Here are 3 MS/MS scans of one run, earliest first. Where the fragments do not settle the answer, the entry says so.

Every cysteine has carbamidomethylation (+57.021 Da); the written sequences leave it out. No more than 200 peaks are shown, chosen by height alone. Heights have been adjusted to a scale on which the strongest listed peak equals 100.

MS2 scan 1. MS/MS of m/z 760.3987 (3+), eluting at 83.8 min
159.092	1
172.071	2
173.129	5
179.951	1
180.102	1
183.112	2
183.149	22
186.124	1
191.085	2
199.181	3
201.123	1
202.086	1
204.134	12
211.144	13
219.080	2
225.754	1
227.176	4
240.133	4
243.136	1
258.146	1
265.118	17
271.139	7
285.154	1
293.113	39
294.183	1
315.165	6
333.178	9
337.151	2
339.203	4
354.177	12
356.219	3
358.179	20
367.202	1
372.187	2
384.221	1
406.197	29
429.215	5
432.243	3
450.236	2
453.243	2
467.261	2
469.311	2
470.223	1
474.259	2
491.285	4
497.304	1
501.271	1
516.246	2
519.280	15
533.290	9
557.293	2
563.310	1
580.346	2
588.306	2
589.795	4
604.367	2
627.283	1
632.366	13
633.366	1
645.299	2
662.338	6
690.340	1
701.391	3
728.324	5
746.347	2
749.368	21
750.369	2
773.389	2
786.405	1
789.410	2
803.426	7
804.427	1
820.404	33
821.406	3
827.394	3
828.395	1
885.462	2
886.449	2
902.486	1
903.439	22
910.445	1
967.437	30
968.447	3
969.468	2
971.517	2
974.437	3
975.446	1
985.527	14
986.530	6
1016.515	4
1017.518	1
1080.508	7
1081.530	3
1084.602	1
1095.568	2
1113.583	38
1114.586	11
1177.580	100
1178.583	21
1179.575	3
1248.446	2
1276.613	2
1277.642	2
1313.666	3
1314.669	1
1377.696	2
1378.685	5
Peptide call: unknown
Observed mass: 2278.174 Da

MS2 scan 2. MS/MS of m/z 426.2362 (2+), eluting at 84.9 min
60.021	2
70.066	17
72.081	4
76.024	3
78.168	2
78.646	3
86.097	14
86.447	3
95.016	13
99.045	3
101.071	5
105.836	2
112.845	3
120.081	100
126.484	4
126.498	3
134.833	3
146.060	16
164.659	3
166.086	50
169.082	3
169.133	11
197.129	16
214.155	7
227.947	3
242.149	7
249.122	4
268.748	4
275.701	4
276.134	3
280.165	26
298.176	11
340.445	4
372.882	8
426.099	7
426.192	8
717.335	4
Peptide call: unidentified
Observed mass: 850.458 Da

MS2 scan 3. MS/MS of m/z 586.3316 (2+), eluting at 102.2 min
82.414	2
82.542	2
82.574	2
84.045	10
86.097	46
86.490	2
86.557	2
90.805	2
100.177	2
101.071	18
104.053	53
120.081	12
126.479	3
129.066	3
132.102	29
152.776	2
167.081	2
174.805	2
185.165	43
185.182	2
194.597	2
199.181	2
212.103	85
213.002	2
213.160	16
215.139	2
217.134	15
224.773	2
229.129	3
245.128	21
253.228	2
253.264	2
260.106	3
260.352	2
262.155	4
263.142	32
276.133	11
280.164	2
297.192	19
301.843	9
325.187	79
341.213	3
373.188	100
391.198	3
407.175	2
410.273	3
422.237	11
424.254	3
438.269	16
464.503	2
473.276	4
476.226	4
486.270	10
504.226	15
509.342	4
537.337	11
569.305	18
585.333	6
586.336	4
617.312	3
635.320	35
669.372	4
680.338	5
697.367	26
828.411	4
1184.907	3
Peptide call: no peptide assigned
Observed mass: 1170.649 Da

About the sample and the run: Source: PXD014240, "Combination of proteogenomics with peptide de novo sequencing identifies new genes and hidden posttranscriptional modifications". The material is from Sordaria macrospora. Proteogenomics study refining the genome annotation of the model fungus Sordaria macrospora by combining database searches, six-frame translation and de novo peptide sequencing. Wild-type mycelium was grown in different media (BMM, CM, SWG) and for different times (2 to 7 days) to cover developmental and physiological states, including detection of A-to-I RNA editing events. Sample details: strain: R19027 (wild type); genotype: wild type; genome: PRJNA391581; material: mycelium; time: 7 days; medium: BMM liquid medium; method: trypsin digestion, pH 8. The proteins had been digested by trypsin.